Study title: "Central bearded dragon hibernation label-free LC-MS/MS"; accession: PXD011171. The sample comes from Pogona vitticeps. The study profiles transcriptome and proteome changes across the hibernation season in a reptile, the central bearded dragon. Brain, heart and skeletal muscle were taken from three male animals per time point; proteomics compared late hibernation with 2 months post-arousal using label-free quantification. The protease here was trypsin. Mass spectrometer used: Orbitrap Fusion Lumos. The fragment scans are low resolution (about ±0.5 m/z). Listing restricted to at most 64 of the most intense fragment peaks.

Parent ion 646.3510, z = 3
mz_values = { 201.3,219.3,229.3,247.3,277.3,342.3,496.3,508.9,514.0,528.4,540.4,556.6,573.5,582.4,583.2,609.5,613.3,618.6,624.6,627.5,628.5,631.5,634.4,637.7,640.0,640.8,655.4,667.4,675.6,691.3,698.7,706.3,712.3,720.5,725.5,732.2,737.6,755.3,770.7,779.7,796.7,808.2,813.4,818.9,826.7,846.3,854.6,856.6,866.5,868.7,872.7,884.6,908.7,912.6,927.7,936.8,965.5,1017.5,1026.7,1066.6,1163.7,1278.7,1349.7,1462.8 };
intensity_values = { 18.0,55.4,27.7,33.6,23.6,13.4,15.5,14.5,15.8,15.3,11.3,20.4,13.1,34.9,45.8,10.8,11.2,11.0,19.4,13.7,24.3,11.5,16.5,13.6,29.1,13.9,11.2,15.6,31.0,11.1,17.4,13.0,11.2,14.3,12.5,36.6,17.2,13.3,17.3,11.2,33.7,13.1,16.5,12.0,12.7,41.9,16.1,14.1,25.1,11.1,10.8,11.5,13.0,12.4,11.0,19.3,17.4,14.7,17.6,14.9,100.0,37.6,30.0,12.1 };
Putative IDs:
* FVVELADPTVELKWYK, 99%
Modified residues: none
Elemental formula: C94H141N19O25
Calculated mass: 1936.0346 Da
Bond coverage: 11 of 15
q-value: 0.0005
Source protein: Myosin-binding protein C, slow-type isoform X1 (MYBPC1, A0A6J0U5T7)
Taxon: Pogona vitticeps
Precursor neutral mass: 1936.031 Da
Residues whose order the peaks leave open: F1-V2, L12-K13, W14-K16
Fragment assignments:
- a2, 219.3
- b2, 247.3
- y3, 496.3
- y9-H2O^2, 573.5
- y9^2, 582.4
- y10^2, 640.0
- y11^2, 675.6
- y12^2, 732.2
- y5, 737.6
- y13^2, 796.7
- y14^2, 846.3
- y6, 866.5
- y7, 965.5
- y8, 1066.6
- y9, 1163.7
- y10, 1278.7
- y11, 1349.7
- y12, 1462.8